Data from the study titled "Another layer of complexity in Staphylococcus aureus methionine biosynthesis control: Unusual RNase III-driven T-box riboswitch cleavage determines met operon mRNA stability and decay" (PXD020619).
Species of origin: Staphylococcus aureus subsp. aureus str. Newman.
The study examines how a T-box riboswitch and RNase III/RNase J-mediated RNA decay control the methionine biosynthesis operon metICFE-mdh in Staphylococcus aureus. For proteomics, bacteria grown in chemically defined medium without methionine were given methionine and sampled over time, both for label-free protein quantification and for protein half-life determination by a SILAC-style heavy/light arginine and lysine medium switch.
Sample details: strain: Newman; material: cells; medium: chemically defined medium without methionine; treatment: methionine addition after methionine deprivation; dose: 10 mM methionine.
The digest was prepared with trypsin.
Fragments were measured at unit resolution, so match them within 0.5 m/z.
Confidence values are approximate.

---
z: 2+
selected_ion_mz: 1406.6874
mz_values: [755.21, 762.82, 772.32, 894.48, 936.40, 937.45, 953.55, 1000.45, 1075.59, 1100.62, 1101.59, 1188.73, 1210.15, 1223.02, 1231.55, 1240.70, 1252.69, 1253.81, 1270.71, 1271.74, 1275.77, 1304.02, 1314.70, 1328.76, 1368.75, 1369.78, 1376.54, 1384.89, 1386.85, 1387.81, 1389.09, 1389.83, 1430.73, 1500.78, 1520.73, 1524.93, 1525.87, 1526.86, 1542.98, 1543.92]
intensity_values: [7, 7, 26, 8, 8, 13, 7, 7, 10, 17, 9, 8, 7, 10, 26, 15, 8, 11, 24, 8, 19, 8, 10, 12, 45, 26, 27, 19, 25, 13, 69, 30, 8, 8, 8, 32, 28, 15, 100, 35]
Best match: GIYPSSANYTTDLHSLGQYVQEGRR, 0.60
Interpreted peaks: 1542.98 y13, 1543.92 y13 iso1, 772.32 b8-H2O, 1270.71 b12, 1075.59 y9-NH3 or b20-H2O^2, 1271.74 b12 iso1, 1520.73 b14, 936.40 b9-NH3, 1252.69 b12-H2O, 762.82 y13-H2O^2, 953.55 b9